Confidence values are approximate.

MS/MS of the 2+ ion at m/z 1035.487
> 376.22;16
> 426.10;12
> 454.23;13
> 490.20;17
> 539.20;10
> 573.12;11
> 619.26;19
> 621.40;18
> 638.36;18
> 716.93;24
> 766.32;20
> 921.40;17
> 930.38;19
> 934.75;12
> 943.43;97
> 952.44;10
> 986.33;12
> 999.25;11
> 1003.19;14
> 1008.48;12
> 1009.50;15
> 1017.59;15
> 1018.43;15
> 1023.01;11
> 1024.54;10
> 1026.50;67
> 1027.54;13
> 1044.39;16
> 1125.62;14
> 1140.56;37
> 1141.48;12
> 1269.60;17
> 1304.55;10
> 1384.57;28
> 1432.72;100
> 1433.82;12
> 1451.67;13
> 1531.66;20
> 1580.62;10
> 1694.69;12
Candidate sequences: {"IDFYFDENPYFENK(tmt)": 0.99}
Modified residues: a TMT 6/10/11-plex tag on K14
Elemental formula: C96[13C]4H133N18[15N]O29
Calculated monoisotopic mass: 2068.9621 Da
Backbone bonds with an ion: 10 of 13
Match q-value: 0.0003
Precursor neutral mass: 2068.959 Da
Order not fixed by the main ion series: I1-D2, F3-Y4, N13-K14
Ions assigned: y7 = 1140.56; y9 = 1384.57; y10 = 1531.66; y4 or y10++ = 766.32; y3 = 619.26; b7 = 930.38; y2 = 490.20; y12++ = 921.40; y8 = 1269.60; b8 = 1044.39; y1 or b3 = 376.22; y6-NH3 = 1009.50; b11 = 1451.67; b13 or y11 = 1694.69; b9 = 1141.48; y6-H2O = 1008.48; b10 = 1304.55; b4 = 539.20; b12 = 1580.62

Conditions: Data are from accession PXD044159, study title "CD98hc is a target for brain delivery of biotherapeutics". Taxonomy: Homo sapiens. Digested with trypsin. Mass spectrometer: Orbitrap Fusion. Fragmentation method: CID. Expect fragment mass errors of up to 0.5 m/z.